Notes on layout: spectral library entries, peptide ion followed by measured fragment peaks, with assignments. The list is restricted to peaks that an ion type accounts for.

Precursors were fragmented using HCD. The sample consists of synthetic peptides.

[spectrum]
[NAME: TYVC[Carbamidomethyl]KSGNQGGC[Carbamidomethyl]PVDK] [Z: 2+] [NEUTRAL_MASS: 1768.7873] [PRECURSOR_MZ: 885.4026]
mass | relative abundance | label
----- | ----- | -----
129.102 | 12 | y1-H2O
237.123 | 25 | a2
260.105 | 12 | int(VC[Carbamidomethyl])
262.139 | 44 | y2
265.118 | 71 | b2
289.132 | 31 | int(C[Carbamidomethyl]K)
364.186 | 27 | b3
388.201 | 14 | int(VC[Carbamidomethyl]K)
458.261 | 74 | y4
524.216 | 15 | b4
623.794 | 21 | y12++
703.811 | 92 | y13++
732.329 | 19 | y7
739.346 | 15 | b6
753.346 | 100 | y14++
778.348 | 12 | b7-H2O
812.351 | 20 | b15++
834.874 | 21 | y15++
876.392 | 49 | p-H2O++
974.424 | 11 | y9
1031.456 | 32 | y10
1118.490 | 88 | y11
1246.570 | 34 | y12
1312.538 | 30 | b12
1406.602 | 34 | y13
1505.665 | 20 | y14
1508.656 | 14 | b14
1623.672 | 21 | b15
Confidence: secure

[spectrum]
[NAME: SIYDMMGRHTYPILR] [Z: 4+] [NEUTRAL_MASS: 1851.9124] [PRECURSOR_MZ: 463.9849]
mass | relative abundance | label
----- | ----- | -----
136.076 | 18 | immonium Y
173.128 | 89 | a2
175.119 | 3 | y1
199.180 | 7 | int(IL-CO)
201.123 | 23 | b2
227.175 | 4 | int(IL)
249.673 | 11 | y4++
251.102 | 4 | int(YD-CO)
279.097 | 7 | int(YD)
288.203 | 4 | y2
458.909 | 7 | y11+++
497.251 | 5 | y12+++
498.339 | 30 | y4
551.605 | 100 | y13+++
556.819 | 10 | y9++
589.303 | 3 | y14+++
622.340 | 11 | y10++
661.402 | 4 | y5
687.859 | 21 | y11++
745.373 | 18 | y12++
Confidence: secure